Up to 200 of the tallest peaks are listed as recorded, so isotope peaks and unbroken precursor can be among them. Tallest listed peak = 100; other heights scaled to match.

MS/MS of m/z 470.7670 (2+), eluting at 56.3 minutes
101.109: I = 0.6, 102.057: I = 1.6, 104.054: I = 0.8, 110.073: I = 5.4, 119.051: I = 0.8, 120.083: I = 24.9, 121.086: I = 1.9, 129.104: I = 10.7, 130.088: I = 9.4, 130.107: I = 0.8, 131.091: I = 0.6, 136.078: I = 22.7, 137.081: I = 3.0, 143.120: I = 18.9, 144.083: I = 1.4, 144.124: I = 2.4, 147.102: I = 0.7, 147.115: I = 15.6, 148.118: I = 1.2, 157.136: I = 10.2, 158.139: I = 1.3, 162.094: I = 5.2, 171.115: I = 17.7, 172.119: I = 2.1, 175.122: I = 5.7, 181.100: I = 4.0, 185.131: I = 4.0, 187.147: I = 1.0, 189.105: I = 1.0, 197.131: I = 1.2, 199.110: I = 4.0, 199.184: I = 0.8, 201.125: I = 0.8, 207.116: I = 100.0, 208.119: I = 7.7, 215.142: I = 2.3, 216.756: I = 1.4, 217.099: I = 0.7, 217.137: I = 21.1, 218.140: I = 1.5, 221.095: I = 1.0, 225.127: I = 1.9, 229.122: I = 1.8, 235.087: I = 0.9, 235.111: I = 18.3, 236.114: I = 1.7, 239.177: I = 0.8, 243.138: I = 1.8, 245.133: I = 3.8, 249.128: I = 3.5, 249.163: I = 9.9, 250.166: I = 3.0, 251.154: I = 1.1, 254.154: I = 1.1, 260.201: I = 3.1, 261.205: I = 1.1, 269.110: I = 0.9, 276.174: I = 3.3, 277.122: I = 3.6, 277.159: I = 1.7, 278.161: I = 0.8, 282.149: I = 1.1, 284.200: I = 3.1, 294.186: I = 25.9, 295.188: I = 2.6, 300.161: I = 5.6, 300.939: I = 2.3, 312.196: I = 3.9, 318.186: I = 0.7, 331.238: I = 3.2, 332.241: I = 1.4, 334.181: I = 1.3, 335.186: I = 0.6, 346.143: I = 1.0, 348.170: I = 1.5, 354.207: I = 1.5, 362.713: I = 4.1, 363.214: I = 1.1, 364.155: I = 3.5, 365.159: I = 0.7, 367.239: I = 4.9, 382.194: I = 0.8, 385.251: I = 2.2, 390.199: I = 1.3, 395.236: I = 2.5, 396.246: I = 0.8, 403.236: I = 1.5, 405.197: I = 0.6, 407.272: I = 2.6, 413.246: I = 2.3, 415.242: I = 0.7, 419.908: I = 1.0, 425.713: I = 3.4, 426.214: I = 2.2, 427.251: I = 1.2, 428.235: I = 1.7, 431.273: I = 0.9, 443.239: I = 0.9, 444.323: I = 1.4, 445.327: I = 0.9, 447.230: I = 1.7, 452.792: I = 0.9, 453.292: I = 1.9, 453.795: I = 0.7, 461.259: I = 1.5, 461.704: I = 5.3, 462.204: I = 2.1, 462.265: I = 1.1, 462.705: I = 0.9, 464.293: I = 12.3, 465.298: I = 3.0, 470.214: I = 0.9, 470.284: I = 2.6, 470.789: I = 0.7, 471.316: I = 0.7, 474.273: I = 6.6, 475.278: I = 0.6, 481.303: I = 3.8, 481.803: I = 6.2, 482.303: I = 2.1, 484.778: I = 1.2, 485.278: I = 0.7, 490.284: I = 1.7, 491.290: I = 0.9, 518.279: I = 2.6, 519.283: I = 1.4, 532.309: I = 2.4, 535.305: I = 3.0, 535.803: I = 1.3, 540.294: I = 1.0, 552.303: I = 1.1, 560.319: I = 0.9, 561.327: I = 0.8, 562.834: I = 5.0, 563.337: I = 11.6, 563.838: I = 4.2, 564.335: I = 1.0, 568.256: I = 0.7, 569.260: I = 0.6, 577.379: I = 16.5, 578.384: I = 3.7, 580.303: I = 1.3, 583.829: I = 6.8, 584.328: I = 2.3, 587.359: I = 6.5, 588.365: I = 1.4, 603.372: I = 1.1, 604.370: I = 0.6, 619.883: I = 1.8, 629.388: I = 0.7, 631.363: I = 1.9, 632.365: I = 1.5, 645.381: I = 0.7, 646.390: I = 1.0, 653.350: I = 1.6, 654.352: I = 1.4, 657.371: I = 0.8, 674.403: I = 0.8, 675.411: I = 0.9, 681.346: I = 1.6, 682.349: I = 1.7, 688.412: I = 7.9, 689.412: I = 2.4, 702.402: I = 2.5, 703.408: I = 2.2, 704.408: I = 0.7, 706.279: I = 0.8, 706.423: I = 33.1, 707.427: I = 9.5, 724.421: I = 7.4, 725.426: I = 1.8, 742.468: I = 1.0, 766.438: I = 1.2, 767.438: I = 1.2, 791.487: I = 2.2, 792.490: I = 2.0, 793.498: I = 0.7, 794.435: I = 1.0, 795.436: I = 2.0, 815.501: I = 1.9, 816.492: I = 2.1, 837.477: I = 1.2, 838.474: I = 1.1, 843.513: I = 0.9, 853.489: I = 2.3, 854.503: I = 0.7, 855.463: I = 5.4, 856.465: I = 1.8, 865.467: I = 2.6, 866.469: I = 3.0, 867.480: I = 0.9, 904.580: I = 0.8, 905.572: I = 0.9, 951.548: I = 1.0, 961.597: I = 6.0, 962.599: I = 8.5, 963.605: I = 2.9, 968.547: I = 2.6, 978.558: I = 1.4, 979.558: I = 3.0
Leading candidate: SFELGIFK
How sure: near certain, 99%
Modified residues: none
Theoretical neutral mass: 939.5066 Da
Error: +13.7 ppm
Explained intensity: 52%
Bond coverage: 7 of 7
Neutral mass: 939.519 Da
Peak labels: 101.11: imm K, 102.06: imm E, 120.08: imm F, 121.09: imm F isotope, 129.10: y1-H2O, 130.09: y1-NH3, 130.11: y1-H2O isotope, 131.09: y1-NH3 isotope, 143.12: int. LG-CO, 144.12: int. LG-CO isotope, 147.12: y1, 148.12: y1 isotope, 171.12: int. LG, 172.12: int. LG isotope, 207.12: a2, 208.12: a2 isotope, 215.14: int. EL-CO, 217.10: b2-H2O, 225.13: int. EL-H2O, 235.11: b2, 236.11: b2 isotope, 243.14: int. EL, 249.13: int. FE-CO, 276.17: y2-H2O, 277.12: int. FE, 277.16: y2-NH3, 278.16: y2-NH3 isotope, 282.15: int. ELG-H2O, 284.20: int. LGI, 294.19: y2, 295.19: y2 isotope, 300.16: int. ELG, 318.19: int. GIF, 346.14: b3-H2O, 364.16: b3, 365.16: b3 isotope, 407.27: y3, 413.25: int. ELGI, 427.25: y7++, 431.27: int. LGIF, 447.23: int. FELG, 464.29: y4, 465.30: y4 isotope, 577.38: y5, 578.38: y5 isotope, 688.41: y6-H2O, 689.41: y6-H2O isotope, 706.42: y6, 707.43: y6 isotope, 853.49: y7

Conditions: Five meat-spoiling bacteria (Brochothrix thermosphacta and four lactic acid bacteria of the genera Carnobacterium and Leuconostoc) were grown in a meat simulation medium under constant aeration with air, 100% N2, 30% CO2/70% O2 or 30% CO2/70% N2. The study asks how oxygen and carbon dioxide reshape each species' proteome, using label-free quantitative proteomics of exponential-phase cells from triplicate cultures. Sample details: material: bacterial cells; medium: meat simulation medium; time: exponential growth phase. Digested with trypsin. Mass spectrometer: Q Exactive HF-X. Fragmentation method: HCD.